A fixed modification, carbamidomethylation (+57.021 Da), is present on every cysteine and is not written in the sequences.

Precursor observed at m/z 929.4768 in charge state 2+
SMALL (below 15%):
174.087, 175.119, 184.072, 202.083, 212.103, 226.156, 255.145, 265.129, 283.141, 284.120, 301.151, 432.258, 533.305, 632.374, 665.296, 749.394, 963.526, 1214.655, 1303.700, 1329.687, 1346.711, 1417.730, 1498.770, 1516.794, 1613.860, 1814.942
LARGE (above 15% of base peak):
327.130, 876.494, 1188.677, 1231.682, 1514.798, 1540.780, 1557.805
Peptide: NSVPNDPK(carb)SPFVTSGIR (90%)
Modifications: carbamylation on K8 | Chemical formula: C80H128N24O27 | Calculated mass: 1856.9381 Da | Precursor error: +0.5 ppm | Share of listed intensity explained: 54% | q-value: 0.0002 | Observed mass: 1856.939 Da
Ions assigned:
1231.682: y11
327.130: int PND
876.494: y8
1557.805: y14
1540.780: y14-17
963.526: y9
1214.655: y11-17
301.151: b3
283.141: b3-18
202.083: b2
533.305: y5
212.103: int PN
175.119: y1
1329.687: y12-17
184.072: b2-18
632.374: y6
1346.711: y12
174.087: a2
432.258: y4

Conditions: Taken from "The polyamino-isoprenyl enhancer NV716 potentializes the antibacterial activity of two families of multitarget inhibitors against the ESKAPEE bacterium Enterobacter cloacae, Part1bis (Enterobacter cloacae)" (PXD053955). The biological source of the sample is Enterobacter cloacae. Sample conditions: strain: ATCC 23355; material: cell lysate; extract: streptavidin enrichment of click-labelled proteins. The peptides come from proteins digested with trypsin. Mass spectrometer used: Q Exactive Plus. Charge deconvolution was applied to those fragments whose charge was readable.